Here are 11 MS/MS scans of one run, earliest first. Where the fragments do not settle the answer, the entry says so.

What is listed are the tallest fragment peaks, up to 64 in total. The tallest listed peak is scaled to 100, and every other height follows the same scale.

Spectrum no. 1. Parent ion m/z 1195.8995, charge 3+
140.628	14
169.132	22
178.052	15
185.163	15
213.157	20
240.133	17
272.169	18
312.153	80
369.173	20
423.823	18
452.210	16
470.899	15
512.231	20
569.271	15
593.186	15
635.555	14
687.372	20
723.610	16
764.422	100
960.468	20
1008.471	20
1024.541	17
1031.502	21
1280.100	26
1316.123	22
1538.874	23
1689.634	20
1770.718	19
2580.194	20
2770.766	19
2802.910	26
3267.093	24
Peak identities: 272.169 [y2] | 687.372 [y6] | 960.468 [y9] | 1031.502 [y10] | 1280.100 [y27^2+]
Best candidate: GGAPVDAEASVAPAAETVTVTDGAAGATDAGTDTDKAPR via the M+2 peak
Confidence: 60%
Next best: -

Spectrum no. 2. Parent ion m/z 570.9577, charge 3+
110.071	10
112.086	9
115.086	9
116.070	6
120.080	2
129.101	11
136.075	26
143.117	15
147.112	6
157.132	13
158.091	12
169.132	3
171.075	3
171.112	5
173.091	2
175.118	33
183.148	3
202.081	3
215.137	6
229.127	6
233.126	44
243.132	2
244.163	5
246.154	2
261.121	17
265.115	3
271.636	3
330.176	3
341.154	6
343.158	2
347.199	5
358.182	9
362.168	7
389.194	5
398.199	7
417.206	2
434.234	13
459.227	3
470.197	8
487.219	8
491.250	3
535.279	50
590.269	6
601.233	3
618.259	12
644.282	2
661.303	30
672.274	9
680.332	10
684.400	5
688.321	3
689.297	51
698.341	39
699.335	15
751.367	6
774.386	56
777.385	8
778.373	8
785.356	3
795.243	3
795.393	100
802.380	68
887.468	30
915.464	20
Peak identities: 112.086 [immonium R-NH3] | 136.075 [immonium Y] | 158.091 [y1-NH3] | 173.091 [internal TA] | 175.118 [y1] | 202.081 [b2] | 229.127 [y2-NH3] | 233.126 [internal PY-CO] | 246.154 [y2] | 261.121 [internal PY] | 265.115 [internal YT] | 330.176 [y3-NH3] | 341.154 [b3-NH3] | 347.199 [y3] | 358.182 [b3] | 362.168 [internal PYT] | 389.194 [y7-H2O^2+] | 398.199 [y7^2+] | 417.206 [y4-NH3] | 434.234 [y4] | 459.227 [a4] | 470.197 [b4-NH3] | 487.219 [b4] | 535.279 [y5] | 590.269 [a5] | 601.233 [b5-NH3] | 618.259 [b5] | 661.303 [a6] | 672.274 [b6-NH3] | 680.332 [y6-H2O] | 689.297 [b6] | 698.341 [y6] | 774.386 [a7] | 777.385 [y7-H2O] | 778.373 [y7-NH3] | 785.356 [b7-NH3] | 795.393 [y7] | 802.380 [b7] | 887.468 [a8] | 915.464 [b8]
Best candidate: NSREMALLPYTSTAR via the M+1 peak
Confidence: 99%
Next best: -

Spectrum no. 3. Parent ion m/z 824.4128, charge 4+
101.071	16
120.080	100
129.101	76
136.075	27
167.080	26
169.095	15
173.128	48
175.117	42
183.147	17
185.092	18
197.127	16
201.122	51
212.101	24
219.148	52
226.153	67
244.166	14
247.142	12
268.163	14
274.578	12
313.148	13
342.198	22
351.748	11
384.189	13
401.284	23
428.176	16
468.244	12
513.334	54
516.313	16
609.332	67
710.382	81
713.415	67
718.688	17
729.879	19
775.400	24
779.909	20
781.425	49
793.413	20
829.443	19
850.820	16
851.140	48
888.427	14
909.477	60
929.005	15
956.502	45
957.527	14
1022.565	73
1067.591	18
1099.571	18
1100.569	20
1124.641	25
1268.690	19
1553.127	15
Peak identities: 101.071 [immonium Q] | 120.080 [immonium F] | 175.117 [y1] | 219.148 [a2] | 247.142 [b2] | 313.148 [internal PNT] | 342.198 [internal DIL] | 401.284 [y3] | 428.176 [internal PNTD] | 516.313 [y4] | 710.382 [y6] | 718.688 [y20^3+] | 775.400 [b16-H2O^2+] | 781.425 [y7] | 909.477 [y8] | 956.502 [b10] | 1022.565 [y9] | 1268.690 [y11]
Best candidate: FVTPKPSAGAPSPNTDGDQSAFVLQAGHDILR via the M+1 peak
Confidence: 55%
Next best: FVTPKPSAGAPSPN(deam)TDGDQSAFVLQAGHDILR - 25%; FVTPKPSAGAPSPNTDGDQ(deam)SAFVLQAGHDILR - 10%
Either deamidation, or the instrument picked a heavier isotope.

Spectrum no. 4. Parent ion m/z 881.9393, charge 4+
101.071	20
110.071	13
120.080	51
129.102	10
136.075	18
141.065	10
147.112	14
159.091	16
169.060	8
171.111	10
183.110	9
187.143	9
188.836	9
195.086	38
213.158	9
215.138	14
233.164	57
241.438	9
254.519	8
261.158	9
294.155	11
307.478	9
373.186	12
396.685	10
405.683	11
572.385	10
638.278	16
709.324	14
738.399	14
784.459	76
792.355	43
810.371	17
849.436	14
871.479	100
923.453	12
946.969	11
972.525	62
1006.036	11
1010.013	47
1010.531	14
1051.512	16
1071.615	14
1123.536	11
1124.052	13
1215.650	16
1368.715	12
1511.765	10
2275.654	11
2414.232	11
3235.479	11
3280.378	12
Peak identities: 101.071 [immonium Q] | 110.071 [immonium H] | 129.102 [y1-H2O] | 136.075 [immonium Y] | 147.112 [y1] | 159.091 [immonium W] | 195.086 [b2] | 294.155 [b3] | 396.685 [b8-H2O^2+] | 405.683 [b8^2+] | 572.385 [y5] | 638.278 [b6] | 709.324 [b7] | 784.459 [y7] | 792.355 [b8-H2O] | 810.371 [b8] | 849.436 [y16^2+] | 923.453 [b9] | 1051.512 [b10] | 1124.052 [y21^2+] | 1511.765 [y15]
Best candidate: GHVDTQATLQVQGTDYIWAAGDN(deam)AQVPDLVGRK
Confidence: 65%
Next best: GHVDTQATLQVQGTDYIWAAGDNAQ(deam)VPDLVGRK - 20%

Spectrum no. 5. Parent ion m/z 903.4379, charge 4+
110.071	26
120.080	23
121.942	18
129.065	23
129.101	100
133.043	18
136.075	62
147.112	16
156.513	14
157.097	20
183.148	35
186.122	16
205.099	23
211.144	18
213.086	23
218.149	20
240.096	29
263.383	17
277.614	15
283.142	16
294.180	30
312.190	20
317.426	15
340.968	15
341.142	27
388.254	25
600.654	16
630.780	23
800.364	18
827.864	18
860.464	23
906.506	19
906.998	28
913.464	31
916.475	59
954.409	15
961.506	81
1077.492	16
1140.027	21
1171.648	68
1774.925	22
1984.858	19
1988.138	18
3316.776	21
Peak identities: 110.071 [immonium H] | 120.080 [immonium F] | 129.101 [y1-H2O] | 133.043 [immonium C(cam)] | 136.075 [immonium Y] | 147.112 [y1] | 218.149 [y2] | 240.096 [b2-H2O] | 294.180 [internal PTL-H2O] | 312.190 [internal PTL] | 341.142 [b3-H2O] | 388.254 [y4] | 860.464 [y8] | 961.506 [y9] | 1171.648 [y11]
Best candidate: EQTAGKPTLIYFGYTHC(cam)PDVC(cam)PLTMNNIAVAK via the M+1 peak
Confidence: 60%
Next best: -

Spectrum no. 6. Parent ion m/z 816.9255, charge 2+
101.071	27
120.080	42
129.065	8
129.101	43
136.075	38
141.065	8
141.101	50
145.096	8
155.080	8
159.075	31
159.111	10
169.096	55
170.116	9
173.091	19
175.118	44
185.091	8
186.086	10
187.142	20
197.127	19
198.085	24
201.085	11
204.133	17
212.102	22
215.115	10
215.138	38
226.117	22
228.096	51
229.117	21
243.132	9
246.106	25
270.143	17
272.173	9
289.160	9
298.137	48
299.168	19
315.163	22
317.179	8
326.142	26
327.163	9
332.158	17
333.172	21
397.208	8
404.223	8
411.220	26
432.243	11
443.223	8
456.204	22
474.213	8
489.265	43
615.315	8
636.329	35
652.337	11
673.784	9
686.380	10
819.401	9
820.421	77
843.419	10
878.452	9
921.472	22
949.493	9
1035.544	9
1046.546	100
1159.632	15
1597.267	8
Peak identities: 120.080 [immonium F] | 141.065 [b2-H2O] | 159.075 [b2] | 204.133 [y1] | 228.096 [b3-H2O] | 246.106 [b3] | 298.137 [internal PAE] | 315.163 [y2-H2O] | 327.163 [b4-H2O] | 333.172 [y2] | 411.220 [internal ELPA] | 432.243 [y3] | 456.204 [b5-H2O] | 474.213 [b5] | 489.265 [y4] | 636.329 [y5] | 878.452 [y7] | 949.493 [y8] | 1046.546 [y9] | 1159.632 [y10]
Best candidate: TGSVELPAEIFGVEK(cam)
Confidence: 45%
Next best: TGSVELPAEIFGVE(cam)K - 30%
The fragments leave the site open.

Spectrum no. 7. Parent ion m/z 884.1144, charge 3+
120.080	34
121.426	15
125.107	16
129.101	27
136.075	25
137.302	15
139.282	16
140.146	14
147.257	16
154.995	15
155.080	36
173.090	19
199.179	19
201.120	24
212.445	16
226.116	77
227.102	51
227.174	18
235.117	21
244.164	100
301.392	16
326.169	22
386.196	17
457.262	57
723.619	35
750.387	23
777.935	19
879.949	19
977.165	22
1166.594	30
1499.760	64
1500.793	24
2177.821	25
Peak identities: 120.080 [immonium F] | 155.080 [b2-H2O] | 173.090 [b2] | 226.116 [b3-H2O] | 386.196 [b5] | 750.387 [y13^2+] | 1166.594 [y10] | 1499.760 [y13]
Best candidate: ATAAAMVGSAFTAPHVTEFVTVDVTR via the M+1 peak
Confidence: 60%
Next best: -

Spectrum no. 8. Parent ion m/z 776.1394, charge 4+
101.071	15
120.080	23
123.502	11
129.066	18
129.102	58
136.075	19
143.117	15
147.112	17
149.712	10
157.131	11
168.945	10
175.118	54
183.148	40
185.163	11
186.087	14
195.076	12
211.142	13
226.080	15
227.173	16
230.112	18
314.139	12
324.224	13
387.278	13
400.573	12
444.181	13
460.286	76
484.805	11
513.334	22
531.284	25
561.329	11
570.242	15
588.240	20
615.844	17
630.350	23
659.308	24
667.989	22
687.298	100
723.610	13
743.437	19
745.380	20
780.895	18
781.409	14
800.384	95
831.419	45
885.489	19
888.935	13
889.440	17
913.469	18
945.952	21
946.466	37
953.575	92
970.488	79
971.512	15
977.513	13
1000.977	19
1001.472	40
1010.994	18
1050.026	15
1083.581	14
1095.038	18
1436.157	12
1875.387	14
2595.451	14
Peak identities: 101.071 [immonium Q] | 175.118 [y1] | 227.173 [internal LL] | 444.181 [b3] | 460.286 [y4] | 588.240 [b5] | 615.844 [y11^2+] | 659.308 [a6] | 687.298 [b6] | 745.380 [y14^2+] | 780.895 [y15^2+] | 800.384 [b7] | 831.419 [y16^2+] | 888.935 [y17^2+] | 889.440 [y17^2+ isotope] | 913.469 [b8] | 945.952 [y18^2+] | 970.488 [b9] | 1000.977 [y19-H2O^2+] | 1001.472 [y19-NH3^2+] | 1083.581 [b10] | 1095.038 [y21^2+]
Best candidate: (cam)-RDDGSVLLGLQNDTASGDISRDLADTLAR
Confidence: 45%
Next best: RD(cam)DGSVLLGLQNDTASGDISRDLADTLAR - 10%; RDD(cam)GSVLLGLQNDTASGDISRDLADTLAR - 10%
The fragments leave the site open.

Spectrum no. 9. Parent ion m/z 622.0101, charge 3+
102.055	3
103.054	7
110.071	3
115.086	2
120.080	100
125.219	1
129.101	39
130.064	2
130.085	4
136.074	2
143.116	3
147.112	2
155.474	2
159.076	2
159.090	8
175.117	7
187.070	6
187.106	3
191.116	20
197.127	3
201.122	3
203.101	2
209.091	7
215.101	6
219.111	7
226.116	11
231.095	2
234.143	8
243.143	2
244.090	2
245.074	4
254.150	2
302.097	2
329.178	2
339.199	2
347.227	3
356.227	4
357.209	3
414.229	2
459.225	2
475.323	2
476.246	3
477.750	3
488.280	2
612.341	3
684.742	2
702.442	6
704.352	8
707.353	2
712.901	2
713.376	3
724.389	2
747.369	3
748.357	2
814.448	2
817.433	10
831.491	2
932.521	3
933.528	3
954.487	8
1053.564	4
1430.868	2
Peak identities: 102.055 [immonium E] | 120.080 [immonium F] | 129.101 [y1-H2O] | 130.085 [y1-NH3] | 147.112 [y1] | 159.076 [internal AD-CO] | 187.070 [internal AD] | 191.116 [a2] | 201.122 [internal LS] | 203.101 [internal TE-CO] | 219.111 [b2] | 231.095 [internal TE] | 234.143 [y2] | 243.143 [internal NK] | 244.090 [internal ADG] | 347.227 [y3] | 356.227 [internal LNK] | 357.209 [internal LKD] | 475.323 [y4] | 702.442 [y6] | 747.369 [b7] | 814.448 [y15-NH3^2+] | 831.491 [y7] | 932.521 [y8] | 933.528 [y8 isotope]
Best candidate: FADGLKDIATELNKLSK via the M+1 peak
Confidence: 98%
Next best: -

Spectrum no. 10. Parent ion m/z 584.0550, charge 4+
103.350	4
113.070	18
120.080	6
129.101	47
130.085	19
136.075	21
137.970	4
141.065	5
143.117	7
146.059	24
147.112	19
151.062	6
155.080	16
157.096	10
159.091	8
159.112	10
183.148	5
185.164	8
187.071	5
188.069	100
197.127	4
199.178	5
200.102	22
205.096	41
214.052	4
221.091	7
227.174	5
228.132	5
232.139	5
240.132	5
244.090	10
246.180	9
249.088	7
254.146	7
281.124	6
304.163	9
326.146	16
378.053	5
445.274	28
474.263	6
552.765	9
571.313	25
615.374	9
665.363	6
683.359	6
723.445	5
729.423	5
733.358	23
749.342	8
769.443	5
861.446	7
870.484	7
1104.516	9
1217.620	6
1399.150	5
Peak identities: 129.101 [y1-H2O] | 130.085 [y1-NH3] | 147.112 [y1] | 159.112 [y3^2+] | 200.102 [internal GAA] | 221.091 [a2] | 228.132 [internal GLG] | 246.180 [y2] | 249.088 [b2] | 445.274 [y5] | 552.765 [b9^2+] | 615.374 [y7] | 729.423 [y8] | 861.446 [b7] | 1104.516 [b9] | 1217.620 [b10]
Best candidate: TM(ox)TERLLNELLDASNGLGAAVK via the M+1 peak
Confidence: 70%
Next best: TM(ox)TERLLNELLDASN(deam)GLGAAVK - 15%
Either deamidation, or the instrument picked a heavier isotope.

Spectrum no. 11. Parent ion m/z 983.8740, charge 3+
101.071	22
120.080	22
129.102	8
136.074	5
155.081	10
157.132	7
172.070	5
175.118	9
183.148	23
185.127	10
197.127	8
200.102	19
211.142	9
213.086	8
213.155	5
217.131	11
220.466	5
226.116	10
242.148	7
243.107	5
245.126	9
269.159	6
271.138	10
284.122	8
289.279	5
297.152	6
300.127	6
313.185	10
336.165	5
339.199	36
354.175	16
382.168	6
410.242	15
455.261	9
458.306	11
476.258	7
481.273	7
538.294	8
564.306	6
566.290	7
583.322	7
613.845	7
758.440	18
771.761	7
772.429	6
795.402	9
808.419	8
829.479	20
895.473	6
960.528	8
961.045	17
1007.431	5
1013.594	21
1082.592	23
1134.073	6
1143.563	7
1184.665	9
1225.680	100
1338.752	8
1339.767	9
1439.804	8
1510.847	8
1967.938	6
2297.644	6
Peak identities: 101.071 [immonium Q] | 120.080 [immonium F] | 157.132 [a2] | 175.118 [y1] | 185.127 [b2] | 242.148 [internal LAG] | 271.138 [internal NGV] | 284.122 [internal PDA] | 300.127 [internal QNG] | 313.185 [b3] | 339.199 [internal PIQ] | 455.261 [internal PFPI] | 458.306 [y4] | 481.273 [internal PIQAA] | 566.290 [b6-NH3] | 583.322 [b6] | 758.440 [y7] | 829.479 [y8] | 960.528 [y19^2+] | 1013.594 [y10] | 1082.592 [y21^2+] | 1225.680 [y12] | 1338.752 [y13] | 1339.767 [y13 isotope] | 1439.804 [y14] | 1510.847 [y15]
Best candidate: LAQNGVTTPFPIQAATIPDALAGKDILGR via the M+1 peak
Confidence: 85%
Next best: -

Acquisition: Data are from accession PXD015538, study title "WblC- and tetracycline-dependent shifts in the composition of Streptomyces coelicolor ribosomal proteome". Species sampled: Streptomyces coelicolor A3(2). Conditions of this sample: strain: A3(2); material: 70S ribosome fraction; genotype: wild type; treatment: untreated. Digestion: trypsin. Instrument: Q Exactive (fragmentation by HCD).